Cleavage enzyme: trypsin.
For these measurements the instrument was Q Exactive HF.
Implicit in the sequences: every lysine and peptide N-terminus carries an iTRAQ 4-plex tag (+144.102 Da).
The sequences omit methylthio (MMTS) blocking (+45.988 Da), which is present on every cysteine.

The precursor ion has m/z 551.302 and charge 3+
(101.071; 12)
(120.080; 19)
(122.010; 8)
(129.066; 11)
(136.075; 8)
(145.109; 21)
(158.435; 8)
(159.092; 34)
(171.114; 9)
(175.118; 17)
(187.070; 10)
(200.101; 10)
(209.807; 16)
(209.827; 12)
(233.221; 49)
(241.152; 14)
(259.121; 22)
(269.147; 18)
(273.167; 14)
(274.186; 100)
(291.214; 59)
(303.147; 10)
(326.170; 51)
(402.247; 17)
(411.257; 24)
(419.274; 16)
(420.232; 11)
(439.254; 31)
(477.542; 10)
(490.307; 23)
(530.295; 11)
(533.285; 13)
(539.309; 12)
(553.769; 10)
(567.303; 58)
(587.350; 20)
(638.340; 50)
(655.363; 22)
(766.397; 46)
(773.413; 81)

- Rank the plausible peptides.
  QFFAQIGEVVDVR
Certainty: 0.99

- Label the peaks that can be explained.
  immonium Q at 101.071; immonium F at 120.080; whole tag at 145.109; internal IG at 171.114; y_1 at 175.118; internal GE at 187.070; internal AQ at 200.101; b_1 at 273.167; y_2 at 274.186; b_2 at 420.232; a_3 at 539.309; b_3 at 567.303; y_5 at 587.350; b_4 at 638.340; b_5 at 766.397; y_7 at 773.413

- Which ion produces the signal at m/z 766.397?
  You are looking at b_5 at m/z 766.397, which corresponds to the first 5 residues (QFFAQ), charge 1+.

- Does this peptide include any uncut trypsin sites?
  The peptide contains none.